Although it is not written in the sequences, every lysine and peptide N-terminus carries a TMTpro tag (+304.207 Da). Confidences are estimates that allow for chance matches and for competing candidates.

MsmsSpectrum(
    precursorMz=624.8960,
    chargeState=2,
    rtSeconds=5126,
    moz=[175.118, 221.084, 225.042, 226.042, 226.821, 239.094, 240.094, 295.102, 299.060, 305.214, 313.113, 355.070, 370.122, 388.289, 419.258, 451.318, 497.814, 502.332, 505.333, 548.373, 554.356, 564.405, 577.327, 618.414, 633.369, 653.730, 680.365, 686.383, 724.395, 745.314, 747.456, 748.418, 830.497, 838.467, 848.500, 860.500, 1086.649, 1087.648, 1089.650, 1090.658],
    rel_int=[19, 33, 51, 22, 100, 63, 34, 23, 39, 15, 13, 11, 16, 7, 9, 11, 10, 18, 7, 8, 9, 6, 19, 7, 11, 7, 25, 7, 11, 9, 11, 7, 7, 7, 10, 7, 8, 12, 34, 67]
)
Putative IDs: {"SLLETLIR": 0.90}
Calculated monoisotopic mass: 1247.7774 Da; Share of listed intensity explained: 12%; Bond coverage: 5 of 7; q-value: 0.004; Protein: RNA-binding protein KhpA (khpA, Q6MKV1); Observed mass: 1247.777 Da; Order taken from the database: S1-L2
Assignments: 175.118 (y(1)), 305.214 (tag ion), 502.332 (y(4)), 505.333 (b(2)), 618.414 (b(3)), 747.456 (b(4)), 830.497 (b(5)-H2O), 848.500 (b(5))

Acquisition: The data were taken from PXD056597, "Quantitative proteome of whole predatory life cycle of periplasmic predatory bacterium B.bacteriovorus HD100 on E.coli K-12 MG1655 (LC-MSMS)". Sample organism: Bdellovibrio bacteriovorus HD100. Sample conditions: strain: HD100 and K-12 MG1655; material: cell pellet; genotype: wild type; medium: Ca/HEPES buffer. The proteins were cleaved with trypsin. Instrument = Orbitrap Fusion Lumos.